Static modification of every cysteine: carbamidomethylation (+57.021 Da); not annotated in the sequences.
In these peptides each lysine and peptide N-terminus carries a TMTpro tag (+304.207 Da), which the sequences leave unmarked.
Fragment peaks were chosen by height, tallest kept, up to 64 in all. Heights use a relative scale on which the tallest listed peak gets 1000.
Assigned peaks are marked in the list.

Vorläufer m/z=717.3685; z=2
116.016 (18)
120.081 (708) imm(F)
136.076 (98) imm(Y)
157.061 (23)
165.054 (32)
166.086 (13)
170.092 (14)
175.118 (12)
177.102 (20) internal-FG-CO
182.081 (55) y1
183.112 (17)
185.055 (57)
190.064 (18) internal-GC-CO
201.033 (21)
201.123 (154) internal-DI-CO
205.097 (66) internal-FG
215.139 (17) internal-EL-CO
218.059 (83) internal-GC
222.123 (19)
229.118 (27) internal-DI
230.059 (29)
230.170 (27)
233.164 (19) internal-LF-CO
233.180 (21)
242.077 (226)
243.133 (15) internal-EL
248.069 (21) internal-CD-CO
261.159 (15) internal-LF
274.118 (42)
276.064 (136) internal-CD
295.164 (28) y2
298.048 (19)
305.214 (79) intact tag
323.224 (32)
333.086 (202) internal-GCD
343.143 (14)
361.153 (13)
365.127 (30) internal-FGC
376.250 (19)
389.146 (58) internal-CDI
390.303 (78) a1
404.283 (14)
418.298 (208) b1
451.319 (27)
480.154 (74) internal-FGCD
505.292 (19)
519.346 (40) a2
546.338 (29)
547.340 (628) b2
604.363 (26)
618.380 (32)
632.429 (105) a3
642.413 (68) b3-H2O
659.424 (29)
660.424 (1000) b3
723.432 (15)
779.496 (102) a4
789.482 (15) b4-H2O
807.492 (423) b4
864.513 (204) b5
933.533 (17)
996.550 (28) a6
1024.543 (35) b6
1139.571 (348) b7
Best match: LELFGCDIY (secure, 99%)
Calculated mass: 1432.7233 Da
Explained intensity: 86%
Backbone bonds with an ion: 8 of 8
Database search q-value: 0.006
Protein match: Coagulation factor V (F5, P12259)
Location: 2216-2224
Neutral mass: 1432.722 Da
Residues whose order the peaks leave open: none

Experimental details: The analysed material came from Homo sapiens. Digest: trypsin. Fragmentation: HCD; instrument: Orbitrap Exploris 480.